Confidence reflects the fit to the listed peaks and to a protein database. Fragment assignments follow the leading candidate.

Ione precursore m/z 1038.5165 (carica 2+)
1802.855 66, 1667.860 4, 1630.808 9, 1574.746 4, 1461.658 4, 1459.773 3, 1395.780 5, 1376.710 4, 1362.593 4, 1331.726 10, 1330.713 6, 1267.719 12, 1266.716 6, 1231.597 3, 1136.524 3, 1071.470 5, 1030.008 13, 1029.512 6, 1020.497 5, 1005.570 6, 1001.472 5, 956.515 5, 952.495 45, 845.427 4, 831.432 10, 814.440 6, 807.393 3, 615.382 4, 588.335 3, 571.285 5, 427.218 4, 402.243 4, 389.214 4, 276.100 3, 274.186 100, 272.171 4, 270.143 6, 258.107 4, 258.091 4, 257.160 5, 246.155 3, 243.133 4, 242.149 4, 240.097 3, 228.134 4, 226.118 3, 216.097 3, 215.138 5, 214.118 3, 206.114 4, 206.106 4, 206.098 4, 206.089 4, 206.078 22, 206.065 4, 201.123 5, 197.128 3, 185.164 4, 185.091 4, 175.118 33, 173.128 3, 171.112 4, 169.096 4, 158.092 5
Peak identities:
175.118 y1+
274.186 y2+
389.214 y3+
615.382 y5+
1005.570 y8+
1376.710 y11+
831.432 y13++
952.495 y15++
571.285 b5+
1071.470 b9+
1362.593 b11+
1461.658 b12+
1574.746 b13+
1802.855 b15+
158.092 y1-NH3+
257.160 y2-NH3+
1029.512 precursor-H2O++
1030.008 precursor-NH3++
215.138 internal LE-CO
228.134 internal QV
240.097 internal QE-H2O
243.133 internal LE
258.107 internal QE
Peptide: GDLERQ(deam)NQEYQVLLDVR (prob. 0.90); alternatively GDLERQNQ(deam)EYQVLLDVR (prob. 0.05)
Calculated monoisotopic mass: 2075.0283 Da
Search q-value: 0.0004
Measured neutral mass: 2075.018 Da

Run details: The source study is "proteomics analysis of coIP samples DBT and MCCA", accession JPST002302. Biological source: Mus musculus. Experimental condition: genotype: wild type; treatment: anti-MCCA antibody pull-down. Protease used: trypsin. For these measurements the instrument was Q Exactive and fragmentation was done by HCD.